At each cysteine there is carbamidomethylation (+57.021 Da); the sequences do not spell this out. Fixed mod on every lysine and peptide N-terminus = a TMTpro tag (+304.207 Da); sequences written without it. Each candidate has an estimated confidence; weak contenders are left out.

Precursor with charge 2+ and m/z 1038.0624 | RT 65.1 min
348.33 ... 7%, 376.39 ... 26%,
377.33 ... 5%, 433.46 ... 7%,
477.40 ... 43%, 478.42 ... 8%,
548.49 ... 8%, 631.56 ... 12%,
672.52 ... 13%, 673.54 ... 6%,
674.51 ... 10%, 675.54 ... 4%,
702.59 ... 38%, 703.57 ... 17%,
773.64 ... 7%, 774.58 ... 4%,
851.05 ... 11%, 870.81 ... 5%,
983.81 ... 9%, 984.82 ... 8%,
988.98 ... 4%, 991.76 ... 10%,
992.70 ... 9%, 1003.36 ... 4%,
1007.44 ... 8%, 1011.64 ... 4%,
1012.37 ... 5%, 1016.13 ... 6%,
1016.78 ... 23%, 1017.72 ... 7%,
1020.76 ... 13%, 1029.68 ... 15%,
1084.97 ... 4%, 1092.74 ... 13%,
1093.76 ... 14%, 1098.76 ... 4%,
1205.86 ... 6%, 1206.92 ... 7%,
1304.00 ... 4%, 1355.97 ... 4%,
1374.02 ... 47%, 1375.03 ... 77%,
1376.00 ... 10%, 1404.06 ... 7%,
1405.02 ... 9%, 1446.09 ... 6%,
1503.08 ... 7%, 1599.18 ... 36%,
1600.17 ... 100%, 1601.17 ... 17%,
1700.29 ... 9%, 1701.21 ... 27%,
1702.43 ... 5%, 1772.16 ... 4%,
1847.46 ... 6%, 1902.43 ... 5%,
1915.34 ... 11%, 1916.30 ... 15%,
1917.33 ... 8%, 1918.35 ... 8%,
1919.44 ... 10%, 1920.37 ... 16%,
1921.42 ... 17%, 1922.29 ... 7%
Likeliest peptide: ATPGAPALTSMTPTAVER (almost certain)
Modifications: only the fixed ones
Theoretical neutral mass: 2074.1053 Da
Precursor mass error: +2.4 ppm
Share of listed intensity explained: 39%
Backbone bonds with an ion: 10 of 17
Source protein: Protein HIRA (HIRA, P54198)
Position in protein: 575-592
Observed mass: 2074.110 Da
Labelled peaks: a1+ (348.33) | b1+ (376.39) | b1+ isotope (377.33) | b2+ (477.40) | b2+ isotope (478.42) | b4+ (631.56) | y6+ (672.52) | y6+ isotope (673.54) | a5+ (674.51) | b5+ (702.59) | b5+ isotope (703.57) | y7+ (773.64) | y7+ isotope (774.58) | b7+ (870.81) | b8+ (983.81) | y9+ (991.76) | b9+ (1084.97) | y10+ (1092.74) | y11+ (1205.86) | y13-H2O+ (1355.97) | y13+ (1374.02) | b12+ (1404.06) | y16+ (1599.18) | b16+ (1772.16)

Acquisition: The sample derives from Homo sapiens. The protein sample was treated with trypsin for digestion. Method used for fragmentation: CID. Fragment masses are of low resolution, good to about 0.5 m/z.